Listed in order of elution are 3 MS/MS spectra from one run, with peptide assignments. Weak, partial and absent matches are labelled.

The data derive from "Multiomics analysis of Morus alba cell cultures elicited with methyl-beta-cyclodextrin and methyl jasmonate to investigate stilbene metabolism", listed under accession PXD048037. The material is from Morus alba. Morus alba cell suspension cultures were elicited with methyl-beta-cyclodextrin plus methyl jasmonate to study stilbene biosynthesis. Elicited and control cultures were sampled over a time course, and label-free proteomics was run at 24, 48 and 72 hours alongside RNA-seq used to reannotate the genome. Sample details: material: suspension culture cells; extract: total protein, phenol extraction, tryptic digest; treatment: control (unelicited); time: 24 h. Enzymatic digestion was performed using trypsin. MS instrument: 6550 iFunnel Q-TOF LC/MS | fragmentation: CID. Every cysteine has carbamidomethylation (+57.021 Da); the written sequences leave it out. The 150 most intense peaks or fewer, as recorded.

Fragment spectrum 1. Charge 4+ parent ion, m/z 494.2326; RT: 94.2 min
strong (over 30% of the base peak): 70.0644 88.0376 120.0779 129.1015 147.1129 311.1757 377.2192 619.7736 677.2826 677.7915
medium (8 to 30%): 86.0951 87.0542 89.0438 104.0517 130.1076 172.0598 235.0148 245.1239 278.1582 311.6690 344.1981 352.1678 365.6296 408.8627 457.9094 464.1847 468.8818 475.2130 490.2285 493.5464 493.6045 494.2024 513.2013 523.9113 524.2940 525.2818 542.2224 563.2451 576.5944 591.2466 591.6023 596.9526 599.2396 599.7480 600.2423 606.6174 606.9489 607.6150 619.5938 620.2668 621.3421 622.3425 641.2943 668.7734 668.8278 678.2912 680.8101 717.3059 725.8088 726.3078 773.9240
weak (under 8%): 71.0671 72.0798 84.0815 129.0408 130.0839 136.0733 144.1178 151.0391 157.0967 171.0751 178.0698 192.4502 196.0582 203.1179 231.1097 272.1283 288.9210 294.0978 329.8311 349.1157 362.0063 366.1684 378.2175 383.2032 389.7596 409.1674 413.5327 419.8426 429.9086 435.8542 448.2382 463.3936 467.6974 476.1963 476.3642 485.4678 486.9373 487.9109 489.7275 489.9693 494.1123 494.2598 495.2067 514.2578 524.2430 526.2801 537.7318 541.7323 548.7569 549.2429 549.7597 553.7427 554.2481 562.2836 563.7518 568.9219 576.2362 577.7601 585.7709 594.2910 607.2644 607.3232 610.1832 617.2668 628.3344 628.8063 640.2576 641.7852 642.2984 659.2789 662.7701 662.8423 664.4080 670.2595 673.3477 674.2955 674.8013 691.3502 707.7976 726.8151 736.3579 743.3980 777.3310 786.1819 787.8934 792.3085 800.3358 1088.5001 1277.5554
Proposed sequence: GVDELLCISVNDPFVMK plus a potassium ion in place of a proton (+37.956 Da), site not determined, high
Fragment ions: [(70.0644, "P immonium"), (71.0671, "P immonium 13C"), (72.0798, "V immonium"), (84.0815, "K-NH3 immonium"), (86.0951, "L/I immonium"), (87.0542, "N immonium"), (104.0517, "M immonium"), (120.0779, "F immonium"), (129.1015, "a2"), (130.0839, "y1-NH3"), (147.1129, "y1"), (157.0967, "b2"), (272.1283, "b3"), (278.1582, "y2"), (311.1757, "y5^2+"), (344.1981, "internal PFV"), (377.2192, "y3"), (489.7275, "p-H2O^4+"), (489.9693, "p-NH3^4+"), (514.2578, "b5"), (524.2940, "y4"), (537.7318, "y9^2+"), (585.7709, "y10-NH3^2+"), (594.2910, "y10^2+"), (621.3421, "y5"), (674.2955, "y11^2+"), (674.8013, "y11^2+ 13C")]

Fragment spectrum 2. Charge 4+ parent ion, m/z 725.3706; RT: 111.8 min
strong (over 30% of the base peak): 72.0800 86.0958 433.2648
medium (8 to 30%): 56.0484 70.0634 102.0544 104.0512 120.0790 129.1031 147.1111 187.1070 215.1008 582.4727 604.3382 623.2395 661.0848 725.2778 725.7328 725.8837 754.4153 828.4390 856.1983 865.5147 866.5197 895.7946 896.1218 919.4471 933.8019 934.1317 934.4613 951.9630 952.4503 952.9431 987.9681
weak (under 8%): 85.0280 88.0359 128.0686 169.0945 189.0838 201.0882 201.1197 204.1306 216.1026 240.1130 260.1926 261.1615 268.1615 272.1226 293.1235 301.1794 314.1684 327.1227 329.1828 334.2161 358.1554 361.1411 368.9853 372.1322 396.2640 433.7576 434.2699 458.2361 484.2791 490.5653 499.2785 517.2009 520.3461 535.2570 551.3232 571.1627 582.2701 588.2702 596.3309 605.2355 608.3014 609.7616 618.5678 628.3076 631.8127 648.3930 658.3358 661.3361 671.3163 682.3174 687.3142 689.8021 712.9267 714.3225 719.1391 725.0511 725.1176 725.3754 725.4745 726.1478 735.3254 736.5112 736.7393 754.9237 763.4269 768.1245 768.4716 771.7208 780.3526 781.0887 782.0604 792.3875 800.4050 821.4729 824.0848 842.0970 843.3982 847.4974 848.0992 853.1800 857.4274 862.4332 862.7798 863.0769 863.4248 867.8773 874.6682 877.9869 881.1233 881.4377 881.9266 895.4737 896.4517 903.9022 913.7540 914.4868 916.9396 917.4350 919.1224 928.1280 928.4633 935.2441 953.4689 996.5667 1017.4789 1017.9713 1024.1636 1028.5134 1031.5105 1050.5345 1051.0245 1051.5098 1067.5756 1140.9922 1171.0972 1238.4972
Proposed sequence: VDVDELKPVAAEWEVEAMPTFLFLK with a sodium ion in place of a proton (+21.982 Da) (unlocalised), high
Fragment ions: [(70.0634, "P immonium"), (72.0800, "V immonium"), (86.0958, "L/I immonium"), (102.0544, "E immonium"), (104.0512, "M immonium"), (120.0790, "F immonium"), (129.1031, "y1-H2O"), (147.1111, "y1"), (187.1070, "a2"), (201.0882, "internal EA"), (215.1008, "b2"), (216.1026, "b2 13C"), (260.1926, "y2"), (261.1615, "internal FL"), (314.1684, "b3"), (334.2161, "y5^2+"), (433.2648, "y7^2+"), (520.3461, "y4"), (671.3163, "b6"), (768.4716, "y6"), (781.0887, "y20^3+"), (824.0848, "y21^3+"), (843.3982, "b15-NH3^2+"), (847.4974, "y7-H2O"), (862.4332, "y22^3+"), (865.5147, "y7"), (866.5197, "y7 13C"), (881.4377, "y14^2+"), (895.4737, "y23^3+"), (916.9396, "y15^2+"), (917.4350, "y15^2+ 13C"), (933.8019, "y24^3+"), (934.1317, "y24^3+ 13C"), (934.4613, "y24^3+ 13C2"), (951.9630, "b17^2+"), (952.4503, "y16^2+"), (996.5667, "y8"), (1017.4789, "b18^2+"), (1050.5345, "y18^2+"), (1067.5756, "y9"), (1171.0972, "y20^2+")]

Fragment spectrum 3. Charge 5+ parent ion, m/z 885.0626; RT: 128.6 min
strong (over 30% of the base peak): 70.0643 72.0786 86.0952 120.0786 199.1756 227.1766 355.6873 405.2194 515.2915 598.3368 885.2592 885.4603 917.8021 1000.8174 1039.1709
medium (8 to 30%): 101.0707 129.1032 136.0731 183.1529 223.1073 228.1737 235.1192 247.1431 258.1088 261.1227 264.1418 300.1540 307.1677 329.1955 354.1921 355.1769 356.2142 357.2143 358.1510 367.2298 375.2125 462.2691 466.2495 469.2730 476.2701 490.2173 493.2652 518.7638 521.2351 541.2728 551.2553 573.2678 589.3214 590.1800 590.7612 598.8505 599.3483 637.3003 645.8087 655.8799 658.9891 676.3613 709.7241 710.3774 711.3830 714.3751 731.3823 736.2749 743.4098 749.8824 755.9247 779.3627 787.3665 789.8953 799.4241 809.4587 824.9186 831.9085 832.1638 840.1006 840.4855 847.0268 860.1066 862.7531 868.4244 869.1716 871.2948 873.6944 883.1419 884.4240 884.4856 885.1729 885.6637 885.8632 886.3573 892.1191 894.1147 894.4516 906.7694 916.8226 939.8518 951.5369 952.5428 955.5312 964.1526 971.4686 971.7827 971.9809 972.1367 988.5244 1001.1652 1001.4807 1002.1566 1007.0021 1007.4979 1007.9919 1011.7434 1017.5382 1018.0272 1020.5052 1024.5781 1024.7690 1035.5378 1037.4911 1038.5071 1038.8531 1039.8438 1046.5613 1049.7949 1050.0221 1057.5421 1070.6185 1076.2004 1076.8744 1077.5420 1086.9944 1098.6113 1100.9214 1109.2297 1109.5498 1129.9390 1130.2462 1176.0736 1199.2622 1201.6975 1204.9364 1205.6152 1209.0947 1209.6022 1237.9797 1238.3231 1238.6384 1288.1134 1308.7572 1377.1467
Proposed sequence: LLEPIKEQFPIISYADFYQLAGVVAVEVTGGPEVPFHPGR with a potassium ion in place of a proton (+37.956 Da) (unlocalised), low
Fragment ions: [(70.0643, "P immonium"), (72.0786, "V immonium"), (86.0952, "L/I immonium"), (101.0707, "Q immonium"), (120.0786, "F immonium"), (136.0731, "Y immonium"), (227.1766, "b2"), (307.1677, "y5^2+"), (329.1955, "y3"), (355.6873, "y6^2+"), (356.2142, "b3"), (405.2194, "y7^2+"), (466.2495, "y4"), (476.2701, "b8^2+"), (589.3214, "b10-H2O^2+"), (598.3368, "b10^2+"), (710.3774, "y6"), (711.3830, "y6 13C"), (743.4098, "internal PIKEQF"), (951.5369, "b8"), (971.4686, "y19^2+"), (971.7827, "y27^3+"), (1000.8174, "y28^3+"), (1007.0021, "y20^2+"), (1007.4979, "y20^2+ 13C"), (1007.9919, "y20^2+ 13C2"), (1017.5382, "y9-H2O"), (1035.5378, "y9"), (1038.5071, "y29^3+"), (1070.6185, "a9"), (1076.2004, "y30^3+"), (1098.6113, "b9"), (1209.0947, "y23^2+"), (1209.6022, "y23^2+ 13C"), (1308.7572, "b11")]